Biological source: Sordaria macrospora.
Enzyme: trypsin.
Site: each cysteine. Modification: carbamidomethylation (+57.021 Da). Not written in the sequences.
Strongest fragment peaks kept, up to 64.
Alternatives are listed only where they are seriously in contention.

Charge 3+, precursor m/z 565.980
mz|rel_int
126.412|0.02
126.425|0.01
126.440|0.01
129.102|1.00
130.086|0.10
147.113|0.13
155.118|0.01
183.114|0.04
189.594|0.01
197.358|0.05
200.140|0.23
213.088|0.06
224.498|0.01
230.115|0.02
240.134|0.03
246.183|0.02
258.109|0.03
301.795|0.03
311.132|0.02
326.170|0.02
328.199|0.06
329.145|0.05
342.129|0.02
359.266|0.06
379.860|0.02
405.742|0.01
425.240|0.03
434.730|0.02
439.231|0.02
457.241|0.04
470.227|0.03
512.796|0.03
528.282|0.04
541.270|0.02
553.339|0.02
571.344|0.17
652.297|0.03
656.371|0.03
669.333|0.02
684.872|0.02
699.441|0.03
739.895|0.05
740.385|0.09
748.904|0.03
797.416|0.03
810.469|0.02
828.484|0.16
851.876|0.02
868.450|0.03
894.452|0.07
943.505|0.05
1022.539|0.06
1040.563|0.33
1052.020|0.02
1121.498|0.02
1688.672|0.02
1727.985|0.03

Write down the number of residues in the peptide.
Residues: 15.

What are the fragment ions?
* 147.113 = y1 +K
* 246.183 = y2 +V
* 359.266 = y3 +L
* 571.344 = y5 +PD
* 699.441 = y6 +K
* 828.484 = y7 +E
* 943.505 = y8 +N[+0.9840]
* 1040.563 = y9 +P
* 684.872 = y12^2 +EAK
* 748.904 = y13^2 +Q
* 200.140 = b2 +AK
* 328.199 = b3 +Q
* 457.241 = b4 +E
* 528.282 = b5 +A
* 656.371 = b6 +K
* 868.450 = b8 +PN[+0.9840]
* 434.730 = b8^2
* 669.333 = b12^2
* 129.102 = y1-H2O
* 130.086 = y1-NH3
* 553.339 = y5-H2O
* 810.469 = y7-H2O
* 405.742 = y7-H2O^2
* 739.895 = y13-H2O^2
* 740.385 = y13-NH3^2
* 183.114 = b2-NH3
* 439.231 = b4-H2O
* 213.088 = internal PN[+0.9840]
* 230.115 = internal QE-CO
* 258.109 = internal QE
* 311.132 = internal QEA-H2O
* 326.170 = internal PDL
* 329.145 = internal QEA
* 342.129 = internal PN[+0.9840]E
* 425.240 = internal PDLV
* 470.227 = internal KPN[+0.9840]E

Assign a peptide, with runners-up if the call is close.
#1 AKQEAKPN[+0.9840]EKPDLVK (prob. 99%)

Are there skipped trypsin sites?
1, located after K2.

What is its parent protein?
40S ribosomal protein S15 (SMACR_00248, A0A8S9A7A4), residues 70 to 84.

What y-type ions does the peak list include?
y1, y2, y3, y5, y6, y7, y8, y9, y12 and y13.